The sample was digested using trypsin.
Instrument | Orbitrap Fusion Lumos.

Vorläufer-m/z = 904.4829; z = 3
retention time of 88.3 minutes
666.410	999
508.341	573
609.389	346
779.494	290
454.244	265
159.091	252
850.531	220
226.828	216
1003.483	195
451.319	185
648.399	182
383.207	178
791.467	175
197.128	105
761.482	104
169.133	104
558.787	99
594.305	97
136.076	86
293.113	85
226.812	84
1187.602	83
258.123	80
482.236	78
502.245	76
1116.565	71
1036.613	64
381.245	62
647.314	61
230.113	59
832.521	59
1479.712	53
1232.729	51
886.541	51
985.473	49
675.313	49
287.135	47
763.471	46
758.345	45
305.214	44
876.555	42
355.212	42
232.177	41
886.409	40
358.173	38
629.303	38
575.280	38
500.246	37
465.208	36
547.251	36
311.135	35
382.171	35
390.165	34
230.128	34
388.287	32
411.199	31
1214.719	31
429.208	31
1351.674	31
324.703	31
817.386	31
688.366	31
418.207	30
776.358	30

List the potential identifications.
TQGAAAFEGAVIAYEPVWAIGTGK(tmtpro) (prob. 99%)

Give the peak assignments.
y4 666.410, y2 508.341, y3 609.389, y5 779.494, internal PVWA 454.244, imm. W 159.091, y6 850.531, b11 1003.483, y1 451.319, y4-H2O 648.399, internal PVW 383.207, internal PV 197.128, y5-H2O 761.482, internal PV-CO 169.133, imm. Y 136.076, internal YE 293.113, b13 1187.602, internal WA 258.123, b6-H2O 482.236, b12 1116.565, y7 1036.613, y5-H2O 2+ 381.245, b7 647.314, b2 230.113, y6-H2O 832.521, b15 1479.712, y9 1232.729, b11-H2O 985.473, b3 287.135, b8-H2O 758.345, tag ion 305.214, b10-H2O 886.409, b4 358.173, b7-H2O 629.303, b6 500.246, internal YEP 390.165, internal WA-CO 230.128, b5-H2O 411.199, y9-H2O 1214.719, b5 429.208, y4-H2O 2+ 324.703, b8 776.358

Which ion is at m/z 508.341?
The peak at m/z 508.341 comes from y2, that is, the last 2 residues (GK), charge 1+.

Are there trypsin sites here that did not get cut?
No missed sites.

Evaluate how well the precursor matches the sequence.
Using the theoretical m/z of 904.4836, one obtains an error of -0.8 ppm.